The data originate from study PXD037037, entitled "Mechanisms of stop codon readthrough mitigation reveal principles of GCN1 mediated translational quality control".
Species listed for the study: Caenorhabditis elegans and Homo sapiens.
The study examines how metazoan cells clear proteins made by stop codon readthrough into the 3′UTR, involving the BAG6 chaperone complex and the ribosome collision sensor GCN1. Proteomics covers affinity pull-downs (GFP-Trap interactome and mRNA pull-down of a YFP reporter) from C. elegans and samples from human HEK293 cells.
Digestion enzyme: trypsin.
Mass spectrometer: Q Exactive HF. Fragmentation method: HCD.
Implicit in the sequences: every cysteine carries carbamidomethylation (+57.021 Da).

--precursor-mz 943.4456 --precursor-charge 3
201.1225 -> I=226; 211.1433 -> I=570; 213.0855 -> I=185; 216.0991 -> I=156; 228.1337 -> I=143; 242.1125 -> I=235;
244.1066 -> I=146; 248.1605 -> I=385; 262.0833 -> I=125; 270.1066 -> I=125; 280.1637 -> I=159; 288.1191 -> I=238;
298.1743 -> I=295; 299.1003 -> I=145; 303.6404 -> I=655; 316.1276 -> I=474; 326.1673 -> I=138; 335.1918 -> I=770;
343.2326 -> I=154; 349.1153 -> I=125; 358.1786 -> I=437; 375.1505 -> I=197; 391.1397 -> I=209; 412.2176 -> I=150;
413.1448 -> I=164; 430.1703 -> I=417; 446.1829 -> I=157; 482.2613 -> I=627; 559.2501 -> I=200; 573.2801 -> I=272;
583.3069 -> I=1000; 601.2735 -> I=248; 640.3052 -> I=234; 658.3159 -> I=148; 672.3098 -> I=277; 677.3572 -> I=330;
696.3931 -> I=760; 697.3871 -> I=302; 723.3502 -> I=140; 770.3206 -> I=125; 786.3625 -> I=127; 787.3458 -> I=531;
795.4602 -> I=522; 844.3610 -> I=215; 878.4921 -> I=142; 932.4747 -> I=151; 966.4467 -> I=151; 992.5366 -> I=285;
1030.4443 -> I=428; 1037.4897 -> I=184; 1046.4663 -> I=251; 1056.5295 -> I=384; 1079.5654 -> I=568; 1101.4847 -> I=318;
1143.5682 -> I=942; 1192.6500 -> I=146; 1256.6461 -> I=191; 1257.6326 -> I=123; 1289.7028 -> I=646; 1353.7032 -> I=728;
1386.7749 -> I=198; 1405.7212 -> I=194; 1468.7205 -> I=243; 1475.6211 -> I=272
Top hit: WENPLM[+15.9949]GWASTADPLSNM[+15.9949]VLTFSTK 99%
Chemical formula: C126H190N30O40S2
Theoretical neutral mass: 2827.3197 Da
Matched intensity: 78%
Bond coverage: 18 of 24
Organism: Homo sapiens
Order not shown by the fragments: W1-E2, P4-L5, S10-A12, N17-M18, T24-K25
What each peak is:
m/z 201.12: LS internal
m/z 211.14: PL internal
m/z 213.09: DP internal
m/z 244.11: GW internal
m/z 248.16: y2
m/z 262.08: NM[+15.9949] internal
m/z 270.11: TAD-H2O internal
m/z 280.16: PLS-H2O internal
m/z 288.12: TAD internal
m/z 298.17: PLS internal
m/z 316.13: b2
m/z 326.17: DPL internal
m/z 335.19: y3
m/z 349.12: SNM[+15.9949] internal
m/z 358.18: PLM[+15.9949] internal
m/z 375.15: STAD internal
m/z 391.14: M[+15.9949]GW internal
m/z 412.22: PLSN internal
m/z 413.14: b3-NH3
m/z 430.17: b3
m/z 482.26: y4
m/z 559.25: PLSNM[+15.9949] internal
m/z 583.31: y5
m/z 640.31: b5
m/z 677.36: y12++
m/z 696.39: y6
m/z 770.32: b6-NH3
m/z 787.35: b6
m/z 795.46: y7
m/z 844.36: b7
m/z 878.49: y8-CH4SO
m/z 966.45: b8-CH4SO
m/z 992.54: y9-CH4SO
m/z 1030.44: b8
m/z 1056.53: y9
m/z 1079.57: y10-CH4SO
m/z 1101.48: b9
m/z 1143.57: y10
m/z 1192.65: y11-CH4SO
m/z 1256.65: y11
m/z 1289.70: y12-CH4SO
m/z 1353.70: y12
m/z 1468.72: y13
m/z 1475.62: b13